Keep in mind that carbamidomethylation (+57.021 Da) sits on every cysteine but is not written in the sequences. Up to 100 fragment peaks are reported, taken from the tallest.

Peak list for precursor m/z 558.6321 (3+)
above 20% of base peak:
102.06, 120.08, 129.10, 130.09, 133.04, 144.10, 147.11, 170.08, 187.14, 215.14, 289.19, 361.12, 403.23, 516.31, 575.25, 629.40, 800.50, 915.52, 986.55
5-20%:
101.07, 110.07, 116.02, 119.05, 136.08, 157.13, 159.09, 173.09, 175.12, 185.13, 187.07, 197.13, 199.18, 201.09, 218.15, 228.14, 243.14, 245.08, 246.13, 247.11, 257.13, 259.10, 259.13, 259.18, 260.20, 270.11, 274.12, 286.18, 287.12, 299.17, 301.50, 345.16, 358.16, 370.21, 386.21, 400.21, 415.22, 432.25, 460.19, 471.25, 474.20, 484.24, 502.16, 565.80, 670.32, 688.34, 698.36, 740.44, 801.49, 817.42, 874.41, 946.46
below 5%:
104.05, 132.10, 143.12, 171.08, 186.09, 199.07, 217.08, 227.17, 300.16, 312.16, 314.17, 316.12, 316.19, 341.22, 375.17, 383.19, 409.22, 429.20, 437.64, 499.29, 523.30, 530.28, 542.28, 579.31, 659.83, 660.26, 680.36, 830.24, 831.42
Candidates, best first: {"IELSTALEHQEYIK": 0.90}
Modified residues: none | Monoisotopic mass: 1672.8672 Da | Error: +4.3 ppm | Intensity explained: 20% | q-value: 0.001 | Precursor neutral mass: 1672.874 Da | Order not fixed by the main ion series: I1-E2, S4-T5, Q10-Y12
Marked peaks:
- imm(Q), 101.07
- imm(E), 102.06
- imm(H), 110.07
- y1-H2O, 129.10
- y1-NH3, 130.09
- imm(Y), 136.08
- y1, 147.11
- a2, 215.14
- b2, 243.14
- y2, 260.20
- y6-H2O++, 400.21
- y6++, 409.22
- y8++, 530.28
- y9++, 565.80
- y11++, 659.83
- y5, 680.36
- y6, 817.42
- y7, 946.46

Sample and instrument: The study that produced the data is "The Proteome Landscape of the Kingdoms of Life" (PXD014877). Sample details: organism: Gallus gallus; fraction: high-pH fraction 7. Proteolytic enzyme: trypsin. Fragment spectra were generated by HCD and measured on Q Exactive.